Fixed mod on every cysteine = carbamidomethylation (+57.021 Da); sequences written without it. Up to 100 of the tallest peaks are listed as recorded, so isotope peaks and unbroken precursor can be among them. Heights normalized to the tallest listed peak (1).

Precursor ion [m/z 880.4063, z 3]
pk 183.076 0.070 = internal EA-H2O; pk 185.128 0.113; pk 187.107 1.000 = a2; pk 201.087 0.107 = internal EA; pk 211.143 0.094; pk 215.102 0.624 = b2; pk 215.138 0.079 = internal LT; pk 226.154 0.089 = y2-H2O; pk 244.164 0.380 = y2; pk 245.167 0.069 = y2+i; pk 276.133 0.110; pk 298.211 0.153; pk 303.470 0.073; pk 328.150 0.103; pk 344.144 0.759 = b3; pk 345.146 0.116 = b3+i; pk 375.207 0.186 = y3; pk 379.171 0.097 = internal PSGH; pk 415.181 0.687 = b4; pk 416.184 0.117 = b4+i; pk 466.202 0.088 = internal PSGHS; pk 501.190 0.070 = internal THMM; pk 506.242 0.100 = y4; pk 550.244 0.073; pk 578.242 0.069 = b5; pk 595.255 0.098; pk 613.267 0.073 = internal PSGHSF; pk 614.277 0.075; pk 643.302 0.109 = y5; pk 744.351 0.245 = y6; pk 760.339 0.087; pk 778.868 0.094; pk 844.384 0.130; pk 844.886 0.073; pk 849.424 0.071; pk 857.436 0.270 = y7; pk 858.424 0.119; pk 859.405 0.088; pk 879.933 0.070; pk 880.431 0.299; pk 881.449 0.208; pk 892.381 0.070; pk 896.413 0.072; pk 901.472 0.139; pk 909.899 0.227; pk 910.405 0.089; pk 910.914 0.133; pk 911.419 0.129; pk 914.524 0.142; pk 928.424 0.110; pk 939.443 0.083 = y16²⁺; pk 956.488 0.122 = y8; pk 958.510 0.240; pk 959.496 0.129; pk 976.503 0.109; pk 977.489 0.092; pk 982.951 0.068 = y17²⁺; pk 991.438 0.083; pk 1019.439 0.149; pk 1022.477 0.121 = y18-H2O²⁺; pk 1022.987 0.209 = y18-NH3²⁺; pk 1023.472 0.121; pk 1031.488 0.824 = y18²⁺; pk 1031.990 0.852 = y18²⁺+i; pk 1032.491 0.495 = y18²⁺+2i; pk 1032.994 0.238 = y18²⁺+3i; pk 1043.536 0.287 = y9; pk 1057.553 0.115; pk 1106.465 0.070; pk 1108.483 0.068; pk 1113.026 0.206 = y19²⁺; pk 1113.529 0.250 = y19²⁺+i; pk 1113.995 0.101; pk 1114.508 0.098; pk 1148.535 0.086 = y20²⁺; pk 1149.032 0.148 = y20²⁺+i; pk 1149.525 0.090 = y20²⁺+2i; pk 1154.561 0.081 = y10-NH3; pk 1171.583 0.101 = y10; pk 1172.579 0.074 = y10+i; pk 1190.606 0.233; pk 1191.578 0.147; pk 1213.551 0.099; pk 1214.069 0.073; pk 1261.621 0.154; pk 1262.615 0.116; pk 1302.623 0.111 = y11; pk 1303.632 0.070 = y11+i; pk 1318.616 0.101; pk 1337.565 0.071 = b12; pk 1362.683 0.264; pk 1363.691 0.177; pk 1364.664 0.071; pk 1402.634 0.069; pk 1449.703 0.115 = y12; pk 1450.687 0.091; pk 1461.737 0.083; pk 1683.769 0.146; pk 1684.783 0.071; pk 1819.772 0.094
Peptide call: DVEAYPSGHSFFMQSVLTHMMPK
Assignment confidence: 99%
Modifications: none
Monoisotopic mass: 2638.2018 Da
Precursor mass error: -1.8 ppm
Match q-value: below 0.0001
Source protein: Spermatogenesis-associated protein 20-like TRX domain-containing protein (BATR1942_18470, A0ABM5M3A2)
Location: 580-602
Protein's organism: Bacillus atrophaeus

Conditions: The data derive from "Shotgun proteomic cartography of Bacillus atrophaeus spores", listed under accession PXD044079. The sample derives from Bacillus atrophaeus ATCC 9372. Sample details: strain: ATCC 9372; material: spores; extract: SDS-PAGE single band, trypsin digest. Proteins were cut into peptides with trypsin. Instrument | Q Exactive HF.